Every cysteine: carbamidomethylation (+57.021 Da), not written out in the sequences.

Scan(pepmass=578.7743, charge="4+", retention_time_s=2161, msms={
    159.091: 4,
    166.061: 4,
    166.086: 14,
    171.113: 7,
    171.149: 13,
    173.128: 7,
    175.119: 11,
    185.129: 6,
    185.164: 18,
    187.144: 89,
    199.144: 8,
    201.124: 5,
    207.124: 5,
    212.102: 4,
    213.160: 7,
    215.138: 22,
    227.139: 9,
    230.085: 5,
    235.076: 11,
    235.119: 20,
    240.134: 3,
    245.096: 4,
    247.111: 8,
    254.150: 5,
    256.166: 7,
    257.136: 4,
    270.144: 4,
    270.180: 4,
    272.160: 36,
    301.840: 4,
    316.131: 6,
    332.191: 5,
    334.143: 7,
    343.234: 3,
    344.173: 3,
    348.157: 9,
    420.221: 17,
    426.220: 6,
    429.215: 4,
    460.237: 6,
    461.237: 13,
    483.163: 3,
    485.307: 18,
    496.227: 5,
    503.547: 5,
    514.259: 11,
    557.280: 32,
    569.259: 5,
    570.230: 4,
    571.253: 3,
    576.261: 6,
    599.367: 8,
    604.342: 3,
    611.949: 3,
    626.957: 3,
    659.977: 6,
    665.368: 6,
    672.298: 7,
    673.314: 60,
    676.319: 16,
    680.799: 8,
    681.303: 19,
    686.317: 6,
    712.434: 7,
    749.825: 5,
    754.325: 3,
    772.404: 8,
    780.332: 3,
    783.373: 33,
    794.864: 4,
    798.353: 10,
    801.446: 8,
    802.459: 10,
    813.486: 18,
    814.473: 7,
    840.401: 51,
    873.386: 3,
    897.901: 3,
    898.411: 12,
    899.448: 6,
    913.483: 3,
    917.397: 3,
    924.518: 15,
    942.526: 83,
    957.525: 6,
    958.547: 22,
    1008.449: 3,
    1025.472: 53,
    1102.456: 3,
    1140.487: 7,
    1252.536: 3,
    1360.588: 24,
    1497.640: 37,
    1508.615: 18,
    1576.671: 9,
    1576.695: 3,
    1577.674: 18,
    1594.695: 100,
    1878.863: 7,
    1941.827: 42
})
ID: TGLVM[Oxidation]SLPHGYDGQGPEHSSAR
Est. probability: 99%
Mods: oxidation on M5
Molecular formula: C97H150N30O34S
Intensity explained: 40%
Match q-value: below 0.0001
Protein's organism: Sordaria macrospora
Stretches of unproven order: T1-L3, S6-L7, G10-Y11, G13-Q14, S19-A21
Identified fragments:
ion	m/z
y1+ +R	175.119
y4+ +SSA	420.221
y5+ +H	557.280
y6+ +E	686.317
y7+ +P	783.373
y8+ +G	840.401
y10+ +GQ	1025.472
y11+ +D	1140.487
y13+ +GY	1360.588
y13++	680.799
y14+ +H	1497.640
y15+ +P	1594.695
y17++ +SL	897.901
y18+ +M[Oxidation]	1941.827
b3+ +TGL	272.160
y10-NH3+	1008.449
y15-H2O+	1576.695
y15-NH3+	1577.674
b3-H2O+	254.150
internal GLV	270.180
internal VM[Oxidation]S-H2O	316.131
internal VM[Oxidation]S	334.143
internal M[Oxidation]SL	348.157
internal PHGYD	570.230
Likely also present: TIETLNPAAVK [z=2] - b2+ 215.138, y5+ 485.307, y7+ 712.434, y8+ 813.486, y9+ 942.526

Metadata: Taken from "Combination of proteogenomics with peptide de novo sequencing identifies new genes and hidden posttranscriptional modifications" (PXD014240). The biological material was derived from Sordaria macrospora. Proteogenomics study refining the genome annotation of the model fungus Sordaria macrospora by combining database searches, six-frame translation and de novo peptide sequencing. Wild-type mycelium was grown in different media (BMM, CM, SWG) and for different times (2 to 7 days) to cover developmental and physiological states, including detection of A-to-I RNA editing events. The sample: strain: R19027 (wild type); genotype: wild type; genome: PRJNA391581; material: mycelium; time: 7 days; medium: BMM liquid medium; method: trypsin digestion, pH 8. Enzyme used for proteolysis: trypsin.